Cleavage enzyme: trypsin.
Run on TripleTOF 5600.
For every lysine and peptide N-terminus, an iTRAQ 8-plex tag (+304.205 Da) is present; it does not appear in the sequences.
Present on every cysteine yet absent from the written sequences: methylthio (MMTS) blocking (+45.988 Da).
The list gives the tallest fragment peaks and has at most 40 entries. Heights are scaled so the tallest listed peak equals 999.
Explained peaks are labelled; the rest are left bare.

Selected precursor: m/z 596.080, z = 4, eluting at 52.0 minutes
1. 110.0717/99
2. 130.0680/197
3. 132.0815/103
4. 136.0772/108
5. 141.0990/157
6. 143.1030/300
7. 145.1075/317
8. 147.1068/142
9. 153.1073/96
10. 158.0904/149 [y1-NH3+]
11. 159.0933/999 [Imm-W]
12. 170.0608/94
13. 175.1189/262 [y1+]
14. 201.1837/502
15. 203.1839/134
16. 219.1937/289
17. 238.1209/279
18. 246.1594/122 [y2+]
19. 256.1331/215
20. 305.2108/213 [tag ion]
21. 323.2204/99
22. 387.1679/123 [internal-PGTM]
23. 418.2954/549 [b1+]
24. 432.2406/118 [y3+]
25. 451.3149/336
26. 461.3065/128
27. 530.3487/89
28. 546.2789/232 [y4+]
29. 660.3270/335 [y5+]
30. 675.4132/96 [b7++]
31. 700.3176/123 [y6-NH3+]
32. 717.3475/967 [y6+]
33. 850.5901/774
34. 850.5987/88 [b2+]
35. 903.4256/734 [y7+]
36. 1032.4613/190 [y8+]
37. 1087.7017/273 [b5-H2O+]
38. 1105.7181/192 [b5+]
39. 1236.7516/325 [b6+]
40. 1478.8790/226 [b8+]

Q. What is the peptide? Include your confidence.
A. LKPGTMIEWGNNWAR
Match probability: 99%

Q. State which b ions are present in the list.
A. b1, b2, b5, b6, b7 and b8.

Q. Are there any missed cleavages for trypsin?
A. No missed sites.

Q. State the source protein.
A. Protein NipSnap homolog 1 (NIPSNAP1, Q9BPW8), residues 192 to 206.